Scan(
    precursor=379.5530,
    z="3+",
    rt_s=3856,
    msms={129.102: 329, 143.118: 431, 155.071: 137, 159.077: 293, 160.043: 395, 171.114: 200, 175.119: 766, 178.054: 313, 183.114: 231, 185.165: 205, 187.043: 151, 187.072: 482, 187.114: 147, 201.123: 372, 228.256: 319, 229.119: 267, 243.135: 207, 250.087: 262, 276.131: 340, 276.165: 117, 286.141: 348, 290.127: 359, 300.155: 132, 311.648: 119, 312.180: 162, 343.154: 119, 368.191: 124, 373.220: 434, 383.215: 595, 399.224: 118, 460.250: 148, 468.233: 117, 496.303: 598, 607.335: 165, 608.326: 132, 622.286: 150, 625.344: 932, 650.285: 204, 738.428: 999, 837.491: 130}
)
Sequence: LDAVLEIAHR
Confidence in the match: near certain, 99%
Mods: none
Elemental formula: C50H85N15O15
Error: +1.9 ppm
Bonds covered: 8 of 9
Measured neutral mass: 1135.637 Da
Residues whose order the peaks leave open: L1-D2
Assignments: 738.428 = y6 | 625.344 = y5 | 175.119 = y1 | 496.303 = y4 | 383.215 = y3 | 187.072 = DA internal | 143.118 = AV-CO internal | 201.123 = a2 | 286.141 = DAV internal | 159.077 = DA-CO internal | 229.119 = b2 | 243.135 = LE internal | 171.114 = AV internal | 607.335 = y5-H2O | 312.180 = y2 | 300.155 = b3 | 837.491 = y7 | 399.224 = b4

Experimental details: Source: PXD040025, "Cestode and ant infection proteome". The sample originates from Temnothorax nylanderi. Cleavage enzyme: trypsin. Instrument: Q Exactive HF, HCD.